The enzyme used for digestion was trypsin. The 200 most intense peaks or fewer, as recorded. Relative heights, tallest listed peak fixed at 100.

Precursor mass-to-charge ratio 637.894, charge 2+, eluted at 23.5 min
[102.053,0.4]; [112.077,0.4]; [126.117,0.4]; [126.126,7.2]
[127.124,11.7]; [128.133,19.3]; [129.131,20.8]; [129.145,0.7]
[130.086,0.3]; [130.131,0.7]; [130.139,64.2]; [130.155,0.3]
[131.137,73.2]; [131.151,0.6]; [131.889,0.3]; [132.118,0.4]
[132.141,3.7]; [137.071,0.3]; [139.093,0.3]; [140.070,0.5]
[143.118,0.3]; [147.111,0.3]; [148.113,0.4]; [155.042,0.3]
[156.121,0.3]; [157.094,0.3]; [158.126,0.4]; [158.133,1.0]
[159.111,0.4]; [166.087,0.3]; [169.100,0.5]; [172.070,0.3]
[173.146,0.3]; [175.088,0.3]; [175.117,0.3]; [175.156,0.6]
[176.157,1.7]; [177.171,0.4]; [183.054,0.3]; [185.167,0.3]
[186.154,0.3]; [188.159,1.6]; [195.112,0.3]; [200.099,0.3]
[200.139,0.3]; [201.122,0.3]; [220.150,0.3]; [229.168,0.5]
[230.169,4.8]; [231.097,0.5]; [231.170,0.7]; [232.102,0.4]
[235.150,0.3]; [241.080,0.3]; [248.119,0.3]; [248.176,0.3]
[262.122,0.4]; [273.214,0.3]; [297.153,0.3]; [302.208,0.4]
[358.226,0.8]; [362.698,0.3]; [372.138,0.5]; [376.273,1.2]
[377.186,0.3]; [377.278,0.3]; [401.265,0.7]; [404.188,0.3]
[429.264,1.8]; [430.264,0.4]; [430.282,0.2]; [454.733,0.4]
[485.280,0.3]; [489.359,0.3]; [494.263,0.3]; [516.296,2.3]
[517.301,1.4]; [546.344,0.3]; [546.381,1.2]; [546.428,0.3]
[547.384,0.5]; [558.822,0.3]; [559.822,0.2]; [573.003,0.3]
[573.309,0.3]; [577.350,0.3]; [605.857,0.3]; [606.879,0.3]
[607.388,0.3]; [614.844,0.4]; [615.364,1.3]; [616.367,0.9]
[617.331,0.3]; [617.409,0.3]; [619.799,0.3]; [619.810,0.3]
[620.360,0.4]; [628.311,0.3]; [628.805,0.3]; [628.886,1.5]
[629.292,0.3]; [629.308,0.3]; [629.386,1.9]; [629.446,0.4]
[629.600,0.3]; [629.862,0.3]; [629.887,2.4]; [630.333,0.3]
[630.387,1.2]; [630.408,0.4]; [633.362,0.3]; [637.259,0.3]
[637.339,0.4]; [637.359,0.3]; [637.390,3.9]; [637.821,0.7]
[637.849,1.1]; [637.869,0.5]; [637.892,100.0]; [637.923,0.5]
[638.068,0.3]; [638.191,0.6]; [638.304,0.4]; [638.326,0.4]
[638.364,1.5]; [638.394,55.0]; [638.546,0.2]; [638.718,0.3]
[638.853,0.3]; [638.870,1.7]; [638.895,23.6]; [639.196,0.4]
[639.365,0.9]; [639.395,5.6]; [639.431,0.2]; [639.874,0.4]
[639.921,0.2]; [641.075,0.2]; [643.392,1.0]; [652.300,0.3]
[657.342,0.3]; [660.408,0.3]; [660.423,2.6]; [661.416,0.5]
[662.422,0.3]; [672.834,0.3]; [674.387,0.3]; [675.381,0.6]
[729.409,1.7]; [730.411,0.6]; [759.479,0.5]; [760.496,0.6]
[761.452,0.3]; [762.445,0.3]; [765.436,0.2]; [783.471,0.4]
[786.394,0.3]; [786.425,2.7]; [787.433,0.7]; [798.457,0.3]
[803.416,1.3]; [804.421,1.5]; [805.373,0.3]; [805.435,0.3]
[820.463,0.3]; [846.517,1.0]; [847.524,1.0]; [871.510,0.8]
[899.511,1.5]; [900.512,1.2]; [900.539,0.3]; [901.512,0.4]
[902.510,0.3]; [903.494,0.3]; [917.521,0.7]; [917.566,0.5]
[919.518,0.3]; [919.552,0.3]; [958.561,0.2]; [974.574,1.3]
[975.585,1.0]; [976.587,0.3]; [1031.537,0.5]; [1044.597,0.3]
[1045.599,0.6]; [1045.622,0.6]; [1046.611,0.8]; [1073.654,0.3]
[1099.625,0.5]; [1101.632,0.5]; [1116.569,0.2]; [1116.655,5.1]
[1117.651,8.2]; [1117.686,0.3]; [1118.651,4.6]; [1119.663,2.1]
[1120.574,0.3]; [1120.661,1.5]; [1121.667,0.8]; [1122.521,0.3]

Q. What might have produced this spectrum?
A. [TMT6plex]-AGASVNGIK[TMT6plex]
Probability: 99%

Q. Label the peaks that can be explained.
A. 637.89 = p++; 131.14 = reporter ion; 130.14 = reporter ion; 129.13 = reporter ion; 128.13 = reporter ion; 127.12 = reporter ion; 126.13 = reporter ion; 230.17 = tag ion; 786.43 = b7; 660.42 = y4; 516.30 = b4; 629.39 = p-NH3++; 429.26 = b3; 729.41 = b6; 628.89 = p-H2O++; 899.51 = b8; 517.30 = b4 M+1; 615.36 = b5; 974.57 = y8; 900.51 = b8 M+1; 376.27 = y1; 546.38 = y3; 643.39 = y4-NH3; 846.52 = y6; 847.52 = y6 M+1; 975.59 = y8 M+1; 616.37 = b5 M+1; 358.23 = b2; 401.27 = a3; 231.17 = tag ion M+1; 130.13 = reporter ion; 787.43 = b7 M+1; 129.15 = reporter ion; 730.41 = b6 M+1; 131.15 = reporter ion; 547.38 = y3 M+1; 917.57 = y7; 759.48 = y5; 430.26 = b3 M+1; 126.12 = reporter ion; 901.51 = b8 M+2; 902.51 = b8 M+3; 976.59 = y8 M+2; 489.36 = y2; 900.54 = y7-NH3; 273.21 = a1; 377.28 = y1 M+1